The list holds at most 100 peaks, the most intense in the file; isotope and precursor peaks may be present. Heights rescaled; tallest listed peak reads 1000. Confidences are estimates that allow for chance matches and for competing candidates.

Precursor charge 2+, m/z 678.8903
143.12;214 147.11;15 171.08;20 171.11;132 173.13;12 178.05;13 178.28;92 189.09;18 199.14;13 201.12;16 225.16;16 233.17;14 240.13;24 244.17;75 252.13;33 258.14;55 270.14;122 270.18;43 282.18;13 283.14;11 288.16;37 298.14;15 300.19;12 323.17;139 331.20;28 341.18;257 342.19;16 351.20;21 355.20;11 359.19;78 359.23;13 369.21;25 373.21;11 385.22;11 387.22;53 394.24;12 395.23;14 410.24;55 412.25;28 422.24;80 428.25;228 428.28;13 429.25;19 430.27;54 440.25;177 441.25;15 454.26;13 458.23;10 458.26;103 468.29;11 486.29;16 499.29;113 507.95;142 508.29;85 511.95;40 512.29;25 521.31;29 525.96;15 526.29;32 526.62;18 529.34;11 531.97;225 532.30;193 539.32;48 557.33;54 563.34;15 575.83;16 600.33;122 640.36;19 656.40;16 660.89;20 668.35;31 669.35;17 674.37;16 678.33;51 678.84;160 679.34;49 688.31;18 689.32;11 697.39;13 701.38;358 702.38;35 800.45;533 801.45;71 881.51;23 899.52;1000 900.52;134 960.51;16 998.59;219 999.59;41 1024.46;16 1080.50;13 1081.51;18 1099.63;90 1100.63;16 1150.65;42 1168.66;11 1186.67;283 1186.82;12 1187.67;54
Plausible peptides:
1. AVSTVVVTTAPSPK - confident
Molecular formula: C60H105N15O20; Share of listed intensity explained: 72%; Bond coverage: 12 of 13; Stretches of unproven order: A1-V2
Fragment annotation: 899.52: y9, 800.45: y8, 701.38: y7, 1186.67: y12, 341.18: b4-H2O, 428.25: y4, 998.59: y10, 143.12: a2, 440.25: b5-H2O, 900.52: y9 isotope, 171.11: b2, 270.14: int. TAP, 600.33: y6, 499.29: y5, 458.26: b5, 1099.63: y11, 359.19: b4, 244.17: y2, 801.45: y8 isotope, 258.14: b3, 410.24: y4-H2O, 1187.67: y12 isotope, 557.33: b6, 430.27: a5, 387.22: int. VSTV, 539.32: b6-H2O, 999.59: y10 isotope, 288.16: int. VST, 702.38: y7 isotope, 252.13: int. TAP-H2O, 331.20: y3, 240.13: b3-H2O, 881.51: y9-H2O, 171.08: int. ST-H2O, 429.25: y4 isotope, 189.09: int. ST, 201.12: int. TV, 1100.63: y11 isotope, 656.40: b7, 342.19: b4-H2O isotope, 147.11: y1, 441.25: b5-H2O isotope, 199.14: int. VV, 282.18: int. TVV-H2O, 300.19: int. TVV, 173.13: int. TV-CO, 373.21: int. VTTA, 1168.66: y12-H2O, 529.34: a6

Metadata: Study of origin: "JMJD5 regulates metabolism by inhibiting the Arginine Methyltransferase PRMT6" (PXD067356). Organisms in this study: Homo sapiens and Mus musculus. Protease for the digest: trypsin. Instrument: Orbitrap Fusion Lumos (fragmentation by HCD).